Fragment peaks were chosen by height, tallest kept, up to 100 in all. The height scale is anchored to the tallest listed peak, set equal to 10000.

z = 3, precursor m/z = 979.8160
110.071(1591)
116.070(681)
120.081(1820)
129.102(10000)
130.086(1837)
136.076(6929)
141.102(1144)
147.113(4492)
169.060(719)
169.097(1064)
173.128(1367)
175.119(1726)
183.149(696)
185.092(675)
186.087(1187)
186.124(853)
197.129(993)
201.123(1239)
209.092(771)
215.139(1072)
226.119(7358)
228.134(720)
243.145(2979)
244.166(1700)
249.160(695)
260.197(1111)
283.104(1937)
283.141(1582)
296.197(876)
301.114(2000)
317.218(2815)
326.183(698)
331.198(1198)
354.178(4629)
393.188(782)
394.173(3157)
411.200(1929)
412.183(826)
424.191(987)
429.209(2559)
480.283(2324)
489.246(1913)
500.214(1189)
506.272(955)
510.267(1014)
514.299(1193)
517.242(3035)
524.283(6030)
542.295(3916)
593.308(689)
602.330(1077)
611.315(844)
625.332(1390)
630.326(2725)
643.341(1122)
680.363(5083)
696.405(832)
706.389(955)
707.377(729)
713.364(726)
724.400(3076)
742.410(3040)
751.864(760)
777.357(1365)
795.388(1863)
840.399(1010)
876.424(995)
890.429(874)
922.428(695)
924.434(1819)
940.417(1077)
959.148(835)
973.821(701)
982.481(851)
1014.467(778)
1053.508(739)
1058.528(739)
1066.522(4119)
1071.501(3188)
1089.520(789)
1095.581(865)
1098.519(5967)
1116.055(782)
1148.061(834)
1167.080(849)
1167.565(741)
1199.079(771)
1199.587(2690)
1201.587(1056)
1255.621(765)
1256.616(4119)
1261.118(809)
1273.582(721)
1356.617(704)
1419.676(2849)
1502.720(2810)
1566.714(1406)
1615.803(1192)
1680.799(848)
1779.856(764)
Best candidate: EGNKITVPAGQYIM(ox)YGKFEDGE(me)YGIK
Conf.: 0.90
PTMs: oxidation on M14 and methylation on E22
Theoretical neutral mass: 2936.4266 Da
Precursor error: -0.1 ppm
Intensity explained: 75%
Backbone bonds with an ion: 20 of 25
Observed mass: 2936.426 Da
Matched peaks: imm. F 120.081 | y1-H2O+ 129.102 | y1-NH3+ 130.086 | imm. Y 136.076 | PA-CO internal 141.102 | y1+ 147.113 | b2-H2O+ 169.060 | PA internal 169.097 | TV-CO internal 173.128 | GQ internal 186.087 | GK internal 186.124 | VP internal 197.129 | TV internal 201.123 | IT internal 215.139 | PAG internal 226.119 | NK internal 243.145 | y2+ 260.197 | b3-H2O+ 283.104 | b3+ 301.114 | y3+ 317.218 | PAGQ internal 354.178 | b4-H2O+ 411.200 | b4-NH3+ 412.183 | YIM(ox) internal 424.191 | b4+ 429.209 | y4+ 480.283 | a5+ 514.299 | PAGQY internal 517.242 | b5-H2O+ 524.283 | b5+ 542.295 | b6-H2O+ 625.332 | PAGQYI internal 630.326 | b6+ 643.341 | y6+ 680.363 | b7-H2O+ 724.400 | b7+ 742.410 | y7+ 795.388 | y14++ 840.399 | y8+ 924.434 | p-H2O+++ 973.821 | y17-CH4SO++ 982.481 | y17++ 1014.467 | y19-CH4SO++ 1066.522 | y9+ 1071.501 | y19-H2O++ 1089.520 | b11+ 1095.581 | y19++ 1098.519 | y20-CH4SO++ 1116.055 | y20++ 1148.061 | y10+ 1199.587 | y11+ 1256.616 | y12+ 1419.676 | y13-CH4SO+ 1502.720 | y13+ 1566.714 | y14-CH4SO+ 1615.803

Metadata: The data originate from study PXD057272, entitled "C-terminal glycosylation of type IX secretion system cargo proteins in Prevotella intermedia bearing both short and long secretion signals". Sample from Prevotella intermedia ATCC 25611 = DSM 20706. Recorded for this sample: strain: ATCC 25611; medium: brain-heart infusion and tryptic soy broth with hemin, vitamin K and cysteine; time: 24 h growth. The protease used was trypsin. Acquired on Orbitrap Fusion Lumos.